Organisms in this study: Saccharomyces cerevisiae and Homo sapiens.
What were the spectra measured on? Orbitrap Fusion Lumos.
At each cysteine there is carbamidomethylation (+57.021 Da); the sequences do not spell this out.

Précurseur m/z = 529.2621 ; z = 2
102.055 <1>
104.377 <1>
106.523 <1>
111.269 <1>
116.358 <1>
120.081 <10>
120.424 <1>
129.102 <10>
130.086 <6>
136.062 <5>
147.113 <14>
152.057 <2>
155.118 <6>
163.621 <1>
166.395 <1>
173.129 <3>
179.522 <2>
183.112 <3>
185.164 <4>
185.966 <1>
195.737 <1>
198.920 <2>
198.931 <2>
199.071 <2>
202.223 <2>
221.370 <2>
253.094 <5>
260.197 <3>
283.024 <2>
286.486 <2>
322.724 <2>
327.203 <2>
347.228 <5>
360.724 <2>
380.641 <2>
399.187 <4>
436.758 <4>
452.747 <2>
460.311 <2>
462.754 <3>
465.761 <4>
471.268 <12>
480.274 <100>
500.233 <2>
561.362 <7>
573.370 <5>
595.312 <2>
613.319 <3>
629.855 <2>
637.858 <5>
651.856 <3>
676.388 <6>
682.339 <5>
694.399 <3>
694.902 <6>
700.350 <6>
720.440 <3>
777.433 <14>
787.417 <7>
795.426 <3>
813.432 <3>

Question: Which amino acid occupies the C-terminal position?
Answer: K, that is, lysine.

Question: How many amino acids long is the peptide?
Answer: Residue count: 9.

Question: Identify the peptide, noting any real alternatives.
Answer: {"S(ph)LTDTLSIK": "near certain, 99%"}

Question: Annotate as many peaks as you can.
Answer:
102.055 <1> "?"
104.377 <1> "?"
106.523 <1> "?"
111.269 <1> "?"
116.358 <1> "?"
120.081 <10> "?"
120.424 <1> "?"
129.102 <10> "y1-H2O"
130.086 <6> "y1-NH3"
136.062 <5> "?"
147.113 <14> "y1"
152.057 <2> "?"
155.118 <6> "?"
163.621 <1> "?"
166.395 <1> "?"
173.129 <3> "?"
179.522 <2> "?"
183.112 <3> "b2-H3PO4"
185.164 <4> "?"
185.966 <1> "?"
195.737 <1> "?"
198.920 <2> "?"
198.931 <2> "?"
199.071 <2> "?"
202.223 <2> "?"
221.370 <2> "?"
253.094 <5> "a2"
260.197 <3> "y2"
283.024 <2> "?"
286.486 <2> "?"
322.724 <2> "?"
327.203 <2> "?"
347.228 <5> "y3"
360.724 <2> "?"
380.641 <2> "?"
399.187 <4> "b4-H3PO4"
436.758 <4> "y8-H2O²⁺"
452.747 <2> "?"
460.311 <2> "y4"
462.754 <3> "?"
465.761 <4> "?"
471.268 <12> "?"
480.274 <100> "parent-H3PO4²⁺"
500.233 <2> "b5-H3PO4"
561.362 <7> "y5"
573.370 <5> "?"
595.312 <2> "?"
613.319 <3> "b6-H3PO4"
629.855 <2> "?"
637.858 <5> "?"
651.856 <3> "?"
676.388 <6> "y6"
682.339 <5> "?"
694.399 <3> "?"
694.902 <6> "?"
700.350 <6> "b7-H3PO4"
720.440 <3> "?"
777.433 <14> "y7"
787.417 <7> "?"
795.426 <3> "?"
813.432 <3> "b8-H3PO4"